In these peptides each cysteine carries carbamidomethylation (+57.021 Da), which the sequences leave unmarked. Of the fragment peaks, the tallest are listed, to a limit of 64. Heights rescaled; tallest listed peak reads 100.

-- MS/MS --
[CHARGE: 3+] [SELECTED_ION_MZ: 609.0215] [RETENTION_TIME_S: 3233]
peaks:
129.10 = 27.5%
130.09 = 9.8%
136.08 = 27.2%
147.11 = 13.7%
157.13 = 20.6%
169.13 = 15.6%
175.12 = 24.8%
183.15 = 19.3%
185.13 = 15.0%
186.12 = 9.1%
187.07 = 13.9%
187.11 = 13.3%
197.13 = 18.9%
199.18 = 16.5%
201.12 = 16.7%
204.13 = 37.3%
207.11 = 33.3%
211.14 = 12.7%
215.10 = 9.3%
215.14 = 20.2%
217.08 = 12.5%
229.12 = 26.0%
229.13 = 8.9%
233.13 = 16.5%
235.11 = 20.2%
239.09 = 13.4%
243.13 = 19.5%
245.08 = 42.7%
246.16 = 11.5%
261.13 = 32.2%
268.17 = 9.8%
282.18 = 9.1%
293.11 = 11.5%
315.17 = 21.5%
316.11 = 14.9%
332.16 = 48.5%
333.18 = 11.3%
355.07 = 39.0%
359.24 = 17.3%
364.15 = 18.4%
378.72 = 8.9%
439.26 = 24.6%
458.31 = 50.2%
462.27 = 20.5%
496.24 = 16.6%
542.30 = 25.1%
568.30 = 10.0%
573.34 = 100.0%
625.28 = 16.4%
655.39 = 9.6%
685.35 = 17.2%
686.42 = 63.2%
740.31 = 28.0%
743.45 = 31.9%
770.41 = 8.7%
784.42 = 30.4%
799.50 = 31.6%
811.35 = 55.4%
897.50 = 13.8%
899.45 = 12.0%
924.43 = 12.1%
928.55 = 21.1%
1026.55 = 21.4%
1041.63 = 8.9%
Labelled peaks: y(1) = 175.12; y(2) = 246.16; y(3) = 359.24; y(4) = 458.31; y(5) = 573.34; y(6) = 686.42; y(7) = 799.50; y(8) = 928.55; y(9) = 1041.63; b(2) = 185.13; b(6) = 685.35; b(7) = 784.42; b(8) = 897.50; b(9) = 1026.55; y(2)-NH3 = 229.13; a(2) = 157.13; ADK internal = 315.17
Ranking:
  LADKQEVLELIDVIAR	very strong, 99%
Chemical formula: C81H141N21O26; Calculated monoisotopic mass: 1824.0357 Da; Cleavages seen: 11 of 15; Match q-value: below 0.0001; From protein: Lon protease (lon, B6EHK6)
Probably co-isolated: M(+15.99)IAPILDEIADEYEGK, charge 3, m/z 608.30; its peaks: y(1) = 147.11; y(2) = 204.13; b(2) = 261.13; b(3) = 332.16; y(3) = 333.18; y(4) = 496.24; b(5) = 542.30; y(5) = 625.28; b(6) = 655.39; y(6) = 740.31; b(7) = 770.41; y(7) = 811.35; y(8) = 924.43

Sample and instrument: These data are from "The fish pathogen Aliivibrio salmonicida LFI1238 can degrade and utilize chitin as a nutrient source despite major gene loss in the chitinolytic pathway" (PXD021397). The sample is from Aliivibrio salmonicida LFI1238. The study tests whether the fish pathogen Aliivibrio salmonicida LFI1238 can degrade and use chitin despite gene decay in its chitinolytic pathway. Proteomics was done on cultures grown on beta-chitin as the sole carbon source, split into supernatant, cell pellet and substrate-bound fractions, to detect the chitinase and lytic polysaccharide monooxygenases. The sample: strain: LFI1238; medium: minimal medium with 1% beta-chitin as sole carbon source; time: mid-exponential phase. For digestion, trypsin was used. The fragmentation method was HCD, and the measurements were made on Q Exactive.